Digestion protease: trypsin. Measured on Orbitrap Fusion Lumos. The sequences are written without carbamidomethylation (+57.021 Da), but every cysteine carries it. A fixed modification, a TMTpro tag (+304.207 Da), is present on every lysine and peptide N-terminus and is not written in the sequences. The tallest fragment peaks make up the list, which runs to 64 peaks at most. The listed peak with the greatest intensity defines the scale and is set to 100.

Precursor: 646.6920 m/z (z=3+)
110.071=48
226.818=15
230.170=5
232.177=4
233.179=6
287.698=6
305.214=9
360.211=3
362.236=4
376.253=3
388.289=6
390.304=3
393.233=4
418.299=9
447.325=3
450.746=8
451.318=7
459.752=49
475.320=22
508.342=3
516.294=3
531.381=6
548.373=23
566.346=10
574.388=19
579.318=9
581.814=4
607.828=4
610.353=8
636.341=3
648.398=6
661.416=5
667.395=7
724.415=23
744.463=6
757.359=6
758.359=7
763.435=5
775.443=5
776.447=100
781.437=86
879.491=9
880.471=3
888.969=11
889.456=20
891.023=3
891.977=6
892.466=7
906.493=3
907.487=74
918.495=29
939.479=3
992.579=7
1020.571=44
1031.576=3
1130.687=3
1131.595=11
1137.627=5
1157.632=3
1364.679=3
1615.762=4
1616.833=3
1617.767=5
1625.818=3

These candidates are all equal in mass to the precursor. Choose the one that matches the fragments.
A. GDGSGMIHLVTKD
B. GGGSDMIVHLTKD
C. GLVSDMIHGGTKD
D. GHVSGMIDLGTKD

Answer: C

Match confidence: confident, 99%
Assigned peaks:
110.07: imm(H)
305.21: intact tag
362.24: b1
447.33: a2
450.75: y6-H2O++
459.75: y6++
475.32: b2
516.29: y7++
566.35: y2
574.39: b3
579.32: b8++
581.81: y8++
607.83: b9++
636.34: b10++
648.40: int GGTK
661.42: b4
667.40: y3
724.42: y4
776.45: b5
781.44: y5
879.49: a6
907.49: b6
918.50: y6
992.58: a7
1020.57: b7
1031.58: y7
1157.63: b8
1364.68: y10